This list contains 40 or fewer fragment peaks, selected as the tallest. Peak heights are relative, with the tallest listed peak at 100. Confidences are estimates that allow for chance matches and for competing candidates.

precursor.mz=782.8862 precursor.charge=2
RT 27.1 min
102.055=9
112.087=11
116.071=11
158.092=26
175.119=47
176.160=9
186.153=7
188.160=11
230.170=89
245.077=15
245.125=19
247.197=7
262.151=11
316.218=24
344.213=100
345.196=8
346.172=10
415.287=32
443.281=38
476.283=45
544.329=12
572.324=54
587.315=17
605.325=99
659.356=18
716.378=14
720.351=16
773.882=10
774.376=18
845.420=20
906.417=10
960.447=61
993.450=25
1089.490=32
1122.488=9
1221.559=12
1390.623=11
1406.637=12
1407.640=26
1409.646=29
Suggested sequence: [+229.1629]-NVESGEDELTSR
Assignment confidence: 99%
Formula: C60[13C]4H106N17[15N]O27; Mass error: -0.1 ppm; Matched intensity: 87%; Backbone bonds with an ion: 10 of 11; Source protein: Serine/threonine-protein phosphatase PGAM5, mitochondrial (Pgam5, Q8BX10); Protein's organism: Mus musculus; Neutral mass: 1563.758 Da; Residues the ladder does not order: L9-T10
Fragment ions:
102.055	immonium E
112.087	immonium R-NH3
158.092	y1-NH3
175.119	y1
230.170	cleaved tag
245.077	internal-ED
245.125	y2-NH3
262.151	y2
316.218	a1
344.213	b1
346.172	y3-NH3
415.287	a2
443.281	b2
476.283	y4
544.329	a3
572.324	b3
587.315	y5-H2O
605.325	y5
659.356	b4
716.378	b5
720.351	y6
773.882	parent-H2O^2
774.376	parent-NH3^2
845.420	b6
906.417	y8
960.447	b7
993.450	y9
1089.490	b8
1122.488	y10
1221.559	y11

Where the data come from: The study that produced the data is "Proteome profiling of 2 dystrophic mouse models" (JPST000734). organism=Mus musculus. Experimental condition: strain: C57BL/6 background; material: tibialis anterior muscle; health: mixed: healthy and Duchenne muscular dystrophy models; time: 80 weeks of age; multiplexed genotypes: wild type, mdx, mdx52 (3 mice each); fraction: IEF fraction 16. Digest: trypsin. For these measurements the instrument was Q Exactive and fragmentation was done by HCD.